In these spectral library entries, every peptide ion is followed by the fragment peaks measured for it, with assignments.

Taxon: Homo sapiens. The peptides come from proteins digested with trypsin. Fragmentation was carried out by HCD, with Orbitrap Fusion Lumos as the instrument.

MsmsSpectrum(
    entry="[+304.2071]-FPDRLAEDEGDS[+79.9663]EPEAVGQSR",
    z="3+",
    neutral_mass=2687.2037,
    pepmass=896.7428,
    ions=[(138.055, 31), (158.092, 11, "y1-NH3"), (175.119, 33, "y1"), (199.107, 14, "int. EP-CO"), (204.086, 9), (213.087, 13, "int. PD"), (227.103, 17, "int. EP"), (230.170, 34), (233.180, 12), (241.082, 11), (245.124, 12, "y2-NH3"), (262.151, 12, "y2"), (298.140, 20, "int. PEA"), (305.214, 45, "whole tag"), (323.225, 13), (352.161, 19), (388.288, 22), (410.735, 15, "b4^2"), (424.288, 18, "a1"), (430.205, 12, "y4-NH3"), (447.231, 32, "y4"), (451.320, 19), (452.283, 39, "b1"), (546.299, 14, "y5"), (567.318, 10, "b7^2"), (585.300, 10), (617.336, 42, "y6"), (624.831, 46, "b8^2"), (664.363, 13, "b3"), (689.351, 12, "b9^2"), (743.441, 42), (746.378, 9, "y7"), (775.376, 33, "b11^2"), (803.437, 14, "b4-NH3"), (809.886, 15, "b12-H3PO4^2"), (825.421, 11, "y8-H2O"), (826.404, 9, "y8-NH3"), (843.431, 100, "y8"), (858.078, 11), (860.410, 9), (864.082, 70, "precursor-H3PO4^3"), (870.086, 23), (874.408, 40, "b13-H3PO4^2"), (963.942, 25, "y18-H3PO4^2"), (972.474, 21, "y9"), (987.455, 17, "b15-H3PO4^2"), (1022.975, 10, "b16-H3PO4^2"), (1041.495, 49, "y10-H3PO4"), (1059.506, 26), (1069.981, 10, "y20-H3PO4^2"), (1087.519, 9), (1088.516, 11), (1139.494, 9), (1156.521, 12, "y11-H3PO4"), (1206.541, 14), (1213.543, 31, "y12-H3PO4"), (1215.051, 15), (1215.551, 40), (1225.563, 14), (1231.553, 9), (1324.573, 12), (1342.584, 49, "y13-H3PO4"), (1360.596, 10), (1457.614, 12, "y14-H3PO4")]
)
Reliability: very high, 99%

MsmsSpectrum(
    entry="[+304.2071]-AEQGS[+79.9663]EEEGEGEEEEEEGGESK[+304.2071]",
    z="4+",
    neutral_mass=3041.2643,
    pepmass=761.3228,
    ions=[(159.076, 9), (169.061, 9), (175.119, 11), (187.071, 38), (195.076, 9), (199.071, 11), (230.170, 15), (231.098, 10), (233.181, 10), (241.082, 53), (244.093, 13, "int. GEG"), (255.145, 8), (259.093, 42), (272.172, 30), (274.690, 12), (298.104, 22, "int. EEG-H2O"), (305.215, 27, "whole tag"), (316.114, 19, "int. EEG"), (352.114, 14), (355.125, 12), (370.125, 16, "int. EEE-H2O"), (376.252, 27, "b1"), (388.135, 10, "int. EEE"), (388.288, 18), (422.212, 8), (430.726, 25), (444.723, 35), (451.320, 87, "y1"), (461.305, 25), (466.157, 8), (484.168, 11), (488.246, 8), (500.239, 12), (505.294, 37, "b2"), (509.244, 31), (532.378, 27), (537.349, 8), (538.352, 100, "y2"), (548.373, 76), (564.760, 11), (573.765, 17), (593.270, 12), (602.276, 12), (633.353, 34, "b3"), (647.355, 11), (650.340, 9), (666.798, 8), (667.395, 16, "y3"), (670.374, 10), (690.374, 15, "b4"), (722.347, 14), (724.416, 21, "y4"), (759.395, 17, "b5-H3PO4"), (781.437, 44, "y5"), (841.510, 11), (888.438, 34, "b6-H3PO4"), (910.479, 15, "y6"), (943.386, 21), (977.897, 10), (986.902, 27), (1017.480, 31, "b7-H3PO4"), (1039.523, 8, "y7"), (1146.522, 23, "b8-H3PO4"), (1332.586, 16, "b10-H3PO4")]
)
Reliability: very high, 99%

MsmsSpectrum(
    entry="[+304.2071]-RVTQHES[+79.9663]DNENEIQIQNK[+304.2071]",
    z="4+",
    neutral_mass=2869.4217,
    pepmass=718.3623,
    ions=[(197.128, 22), (214.155, 12, "int. IQ-CO"), (226.082, 19, "int. NE-H2O"), (230.170, 39), (233.180, 14), (242.150, 17, "int. IQ"), (244.092, 15, "int. NE"), (305.214, 53, "whole tag"), (338.209, 16), (388.288, 40), (451.320, 89, "y1"), (451.899, 13), (458.780, 9), (463.778, 24, "b5^2"), (484.558, 13, "b9^3"), (494.913, 15), (527.252, 22), (527.572, 12, "b10^3"), (528.299, 24, "b6^2"), (532.927, 14), (533.261, 19), (540.877, 10), (548.336, 11, "y2-NH3"), (550.582, 10), (562.810, 13, "b7-H3PO4^2"), (565.363, 100, "y2"), (565.586, 18, "b11^3"), (575.941, 19), (576.276, 24), (603.260, 11), (608.601, 17, "b12^3"), (620.323, 41, "b8-H3PO4^2"), (660.403, 20), (669.406, 98), (675.409, 9, "y3-H2O"), (676.395, 43, "y3-NH3"), (677.344, 23, "b9-H3PO4^2"), (678.411, 40), (686.079, 15), (693.421, 70, "y3"), (694.100, 11), (726.333, 9, "b9^2"), (727.869, 15), (741.866, 35, "b10-H3PO4^2"), (789.487, 12, "b4"), (790.375, 17), (790.856, 10, "b10^2"), (798.887, 64, "b11-H3PO4^2"), (806.505, 36, "y4"), (840.900, 11), (847.875, 17, "b11^2"), (849.411, 30), (854.898, 17), (863.408, 87, "b12-H3PO4^2"), (912.397, 33, "b12^2"), (919.951, 15, "b13-H3PO4^2"), (926.548, 10, "b5"), (934.563, 10, "y5"), (983.980, 11, "b14-H3PO4^2"), (984.481, 15, "b14-H3PO4^2+i"), (1176.668, 9), (1177.665, 17), (1180.680, 10), (1183.685, 16)]
)
Reliability: very high, 99%